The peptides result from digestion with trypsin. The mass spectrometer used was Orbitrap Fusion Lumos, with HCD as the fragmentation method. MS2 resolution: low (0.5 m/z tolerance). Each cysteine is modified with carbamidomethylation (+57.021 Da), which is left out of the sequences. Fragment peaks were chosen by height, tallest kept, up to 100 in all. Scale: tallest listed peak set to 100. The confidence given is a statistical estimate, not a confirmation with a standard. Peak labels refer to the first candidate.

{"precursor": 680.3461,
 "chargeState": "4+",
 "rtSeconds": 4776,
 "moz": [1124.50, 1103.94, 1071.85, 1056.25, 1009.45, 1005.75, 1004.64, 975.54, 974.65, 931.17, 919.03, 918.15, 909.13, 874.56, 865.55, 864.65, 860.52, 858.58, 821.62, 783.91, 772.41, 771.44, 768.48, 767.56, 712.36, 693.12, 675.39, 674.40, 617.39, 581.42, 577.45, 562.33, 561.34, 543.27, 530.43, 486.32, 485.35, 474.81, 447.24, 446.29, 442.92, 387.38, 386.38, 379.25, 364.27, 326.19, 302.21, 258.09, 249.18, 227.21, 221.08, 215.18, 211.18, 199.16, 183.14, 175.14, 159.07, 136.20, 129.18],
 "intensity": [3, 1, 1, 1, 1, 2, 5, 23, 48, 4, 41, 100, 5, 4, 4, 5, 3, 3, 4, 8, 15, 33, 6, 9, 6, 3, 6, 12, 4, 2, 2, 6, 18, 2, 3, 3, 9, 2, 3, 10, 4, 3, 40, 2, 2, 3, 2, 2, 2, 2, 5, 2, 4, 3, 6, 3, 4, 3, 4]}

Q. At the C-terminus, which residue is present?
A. Arginine, written R.

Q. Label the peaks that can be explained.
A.
129.18  a1
159.07  imm(W)
175.14  y1
258.09  b2
386.38  y7 2+
442.92  y8 2+
446.29  y4
447.24  y4 isotope
485.35  b4
486.32  b4 isotope
543.27  y5-H2O
561.34  y5
562.33  y5 isotope
674.40  y6
675.39  y6 isotope
767.56  b12 2+
771.44  y7
772.41  y7 isotope
858.58  b7
860.52  b13 2+
918.15  b14 2+
931.17  y15 2+
974.65  b15 2+
1004.64  y16 2+

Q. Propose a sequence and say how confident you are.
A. RTLNPEFNERFEWDLPLDGTLR (0.99)

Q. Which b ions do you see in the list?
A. b2, b4, b7, b12, b13, b14 and b15.

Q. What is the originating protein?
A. Extended synaptotagmin-1 (Esyt1, Q3U7R1), residues 1019 to 1040.